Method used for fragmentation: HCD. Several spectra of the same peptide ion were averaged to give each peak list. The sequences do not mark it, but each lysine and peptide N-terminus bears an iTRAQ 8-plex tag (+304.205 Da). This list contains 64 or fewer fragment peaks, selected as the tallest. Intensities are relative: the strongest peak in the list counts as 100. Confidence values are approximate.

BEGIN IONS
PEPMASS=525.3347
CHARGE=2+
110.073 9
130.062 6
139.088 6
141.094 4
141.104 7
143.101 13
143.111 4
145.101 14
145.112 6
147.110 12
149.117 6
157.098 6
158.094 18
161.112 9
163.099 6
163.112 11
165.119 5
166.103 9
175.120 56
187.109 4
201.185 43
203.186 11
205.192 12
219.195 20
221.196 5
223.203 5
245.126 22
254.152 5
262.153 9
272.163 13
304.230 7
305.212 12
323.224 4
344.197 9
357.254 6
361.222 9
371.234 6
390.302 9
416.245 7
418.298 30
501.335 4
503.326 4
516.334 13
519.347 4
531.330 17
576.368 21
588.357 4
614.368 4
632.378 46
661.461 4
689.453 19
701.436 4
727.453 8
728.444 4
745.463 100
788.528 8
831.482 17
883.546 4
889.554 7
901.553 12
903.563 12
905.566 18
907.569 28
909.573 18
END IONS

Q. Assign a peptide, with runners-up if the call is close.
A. LTGIVSR [0.99]

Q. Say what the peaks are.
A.
* 175.120 = y1 +R
* 262.153 = y2 +S
* 361.222 = y3 +V
* 531.330 = y5 +GI
* 632.378 = y6 +T
* 418.298 = b1 +L
* 519.347 = b2 +T
* 576.368 = b3 +G
* 689.453 = b4 +I
* 788.528 = b5 +V
* 158.094 = y1-NH3
* 245.126 = y2-NH3
* 344.197 = y3-NH3
* 614.368 = y6-H2O
* 501.335 = b2-H2O
* 390.302 = a1
* 661.461 = a4
* 516.334 = parent-H2O++
* 254.152 = internal TGI-H2O
* 272.163 = internal TGI
* 371.234 = internal TGIV
* 305.212 = cleaved tag

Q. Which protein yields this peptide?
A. Phosphomethylpyrimidine synthase (thiC, P30136), residues 348 to 354.